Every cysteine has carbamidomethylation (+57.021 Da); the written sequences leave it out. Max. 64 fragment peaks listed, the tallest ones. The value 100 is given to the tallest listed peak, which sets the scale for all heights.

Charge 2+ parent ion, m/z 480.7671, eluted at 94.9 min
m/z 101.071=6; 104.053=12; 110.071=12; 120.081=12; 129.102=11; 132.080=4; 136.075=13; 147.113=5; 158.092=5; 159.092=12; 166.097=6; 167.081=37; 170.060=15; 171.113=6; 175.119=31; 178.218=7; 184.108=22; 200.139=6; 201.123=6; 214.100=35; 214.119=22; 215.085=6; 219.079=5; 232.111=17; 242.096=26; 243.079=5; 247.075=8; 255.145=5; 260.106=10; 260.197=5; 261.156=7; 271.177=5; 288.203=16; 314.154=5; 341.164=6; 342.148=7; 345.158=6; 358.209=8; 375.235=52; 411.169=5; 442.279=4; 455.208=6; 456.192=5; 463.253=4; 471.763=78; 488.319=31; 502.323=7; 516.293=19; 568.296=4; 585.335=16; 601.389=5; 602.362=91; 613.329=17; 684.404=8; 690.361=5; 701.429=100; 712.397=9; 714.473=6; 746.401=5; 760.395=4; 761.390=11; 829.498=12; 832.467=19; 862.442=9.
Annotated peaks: y(1)+ at 175.119; y(2)+ at 288.203; y(3)+ at 375.235; y(4)+ at 488.319; y(5)+ at 602.362; y(6)+ at 701.429; y(7)+ at 832.467; b(2)+ at 260.106; y(1)-NH3+ at 158.092; y(2)-NH3+ at 271.177; y(3)-NH3+ at 358.209; y(5)-NH3+ at 585.335; y(6)-NH3+ at 684.404; b(2)-H2O+ at 242.096; b(2)-NH3+ at 243.079; b(3)-H2O+ at 341.164; b(3)-NH3+ at 342.148; b(4)-H2O+ at 455.208; b(4)-NH3+ at 456.192; b(5)-H2O+ at 568.296; a(1)+ at 101.071; a(2)+ at 232.111; precursor-H2O++ at 471.763; internal IS at 201.123; internal VN at 214.119; internal MVN at 345.158; M immonium at 104.053
Candidate: QMVNISLR
Confidence: firm
Modified residues: none | Calculated monoisotopic mass: 959.5222 Da | Precursor error: -2.7 ppm | Share of listed intensity explained: 62% | Bond coverage: 7 of 7 | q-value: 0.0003 | Protein match: Prohibitin-2 (PHB2, Q99623) | Residues: 100-107 | Protein's organism: Homo sapiens | Neutral mass: 959.520 Da

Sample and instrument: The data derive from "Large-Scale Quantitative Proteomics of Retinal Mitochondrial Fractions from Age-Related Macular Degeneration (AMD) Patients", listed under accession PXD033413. The biological source of the sample is Homo sapiens. Experimental condition: material: retinal pigment epithelium, organelle-enriched fraction; clinical group: no AMD (Minnesota Grading System stage 1). Protease for the digest: trypsin. The spectra were recorded on Orbitrap Fusion Lumos.